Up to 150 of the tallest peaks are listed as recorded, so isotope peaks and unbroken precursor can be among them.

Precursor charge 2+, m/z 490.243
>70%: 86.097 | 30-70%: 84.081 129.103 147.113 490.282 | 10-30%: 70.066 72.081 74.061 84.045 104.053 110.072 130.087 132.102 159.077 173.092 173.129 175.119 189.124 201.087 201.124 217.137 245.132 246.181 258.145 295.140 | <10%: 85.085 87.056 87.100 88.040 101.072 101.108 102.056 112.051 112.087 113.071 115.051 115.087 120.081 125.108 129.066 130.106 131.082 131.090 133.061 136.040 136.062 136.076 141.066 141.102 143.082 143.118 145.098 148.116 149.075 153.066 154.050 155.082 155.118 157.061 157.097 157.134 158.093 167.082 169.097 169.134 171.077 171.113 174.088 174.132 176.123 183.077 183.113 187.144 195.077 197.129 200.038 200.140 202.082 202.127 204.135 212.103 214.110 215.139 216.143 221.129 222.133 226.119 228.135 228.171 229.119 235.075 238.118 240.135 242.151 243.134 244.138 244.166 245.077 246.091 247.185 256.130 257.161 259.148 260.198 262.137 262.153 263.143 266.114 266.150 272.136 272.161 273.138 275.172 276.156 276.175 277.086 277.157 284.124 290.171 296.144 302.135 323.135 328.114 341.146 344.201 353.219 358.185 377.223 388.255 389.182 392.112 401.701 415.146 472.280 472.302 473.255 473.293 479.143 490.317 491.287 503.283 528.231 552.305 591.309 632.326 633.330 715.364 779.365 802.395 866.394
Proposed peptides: {"SLM(ox)EDQLK": "85%", "other": "15%"}
Mods: oxidation on M3
Intensity explained: 38%
Bonds covered: 6 of 7
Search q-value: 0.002
Labelled peaks:
m/z 84.045: Imm-E-H2O
m/z 84.081: Imm-K-NH3
m/z 85.085: Imm-K-NH3 isotope
m/z 86.097: Imm-L/I
m/z 87.100: Imm-L/I isotope
m/z 88.040: Imm-D
m/z 101.072: Imm-Q
m/z 101.108: Imm-K
m/z 102.056: Imm-E
m/z 104.053: Imm-M
m/z 129.103: y1-H2O
m/z 130.087: y1-NH3
m/z 130.106: y1-H2O isotope
m/z 131.090: y1-NH3 isotope
m/z 147.113: y1
m/z 148.116: y1 isotope
m/z 173.129: a2
m/z 174.132: a2 isotope
m/z 183.113: b2-H2O
m/z 201.124: b2
m/z 202.127: b2 isotope
m/z 260.198: y2
m/z 388.255: y3
m/z 392.112: internal M(ox)ED
m/z 503.283: y4
m/z 528.231: b5-CH4SO
m/z 632.326: y5
m/z 633.330: y5 isotope
m/z 715.364: y6-CH4SO
m/z 779.365: y6

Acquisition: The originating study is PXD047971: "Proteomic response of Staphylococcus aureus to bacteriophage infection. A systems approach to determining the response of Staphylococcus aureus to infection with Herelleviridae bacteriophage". Origin (species): Staphylococcus aureus. Peptides were produced with trypsin as the protease. Instrument | Q Exactive HF.